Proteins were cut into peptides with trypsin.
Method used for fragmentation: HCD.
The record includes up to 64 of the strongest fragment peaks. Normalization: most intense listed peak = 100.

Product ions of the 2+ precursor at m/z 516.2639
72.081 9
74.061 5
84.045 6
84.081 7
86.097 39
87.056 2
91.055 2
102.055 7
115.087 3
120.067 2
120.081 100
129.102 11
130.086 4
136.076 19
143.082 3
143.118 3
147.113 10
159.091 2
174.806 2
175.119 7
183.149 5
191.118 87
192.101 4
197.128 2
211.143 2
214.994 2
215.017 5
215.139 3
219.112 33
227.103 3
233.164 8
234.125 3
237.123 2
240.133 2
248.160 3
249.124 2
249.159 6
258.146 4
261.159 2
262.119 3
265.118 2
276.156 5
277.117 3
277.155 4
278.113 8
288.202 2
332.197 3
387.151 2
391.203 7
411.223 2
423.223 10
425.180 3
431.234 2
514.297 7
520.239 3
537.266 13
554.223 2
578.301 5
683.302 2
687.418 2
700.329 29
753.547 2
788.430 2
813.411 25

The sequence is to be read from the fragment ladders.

A precursor at m/z 516.2639 with charge 2+ means a neutral mass of 1030.513 Da.

y series from the C-terminal end, starting value H2O + H+ (19.018):
y1 147.113: +128.095 = K
y2 276.156: +129.043 = E
y3 423.223: +147.067 = F
y4 537.266: +114.043 = N
y5 700.329: +163.063 = Y
y6 813.411: +113.082 = L/I
Subtracting the last y ion from MH+: 218.11 = a gap (could be A + F, in either order)

In the b series, reading runs from the N-terminus and begins at a proton (1.007):
b2 219.112: +218.105 = a gap (could be A + F, in either order)
b3 332.197: +113.085 = L/I

These singly charged ions give only part of the sequence: (218.105 Da)LYNFEK. L is written for L/I.

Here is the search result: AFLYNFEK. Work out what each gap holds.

- AF: calculated 218.106, observed 218.105
Its calculated mass is 1030.512 Da, and the precursor gives 1030.513.

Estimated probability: 0.99
Explained peaks: 147.113 -> y1; 276.156 -> y2; 423.223 -> y3; 537.266 -> y4; 700.329 -> y5; 813.411 -> y6; 219.112 -> b2; 332.197 -> b3; 129.102 -> y1-H2O; 130.086 -> y1-NH3; 258.146 -> y2-H2O; 520.239 -> y4-NH3; 683.302 -> y5-NH3; 191.118 -> a2; 233.164 -> internal FL-CO; 234.125 -> internal NF-CO; 249.124 -> internal FE-CO; 249.159 -> internal LY-CO; 261.159 -> internal FL; 262.119 -> internal NF; 277.117 -> internal FE; 277.155 -> internal LY; 278.113 -> internal YN; 425.180 -> internal YNF; 554.223 -> internal YNFE; 84.045 -> immonium E-H2O; 84.081 -> immonium K-NH3; 86.097 -> immonium L/I; 87.056 -> immonium N; 102.055 -> immonium E; 120.081 -> immonium F; 136.076 -> immonium Y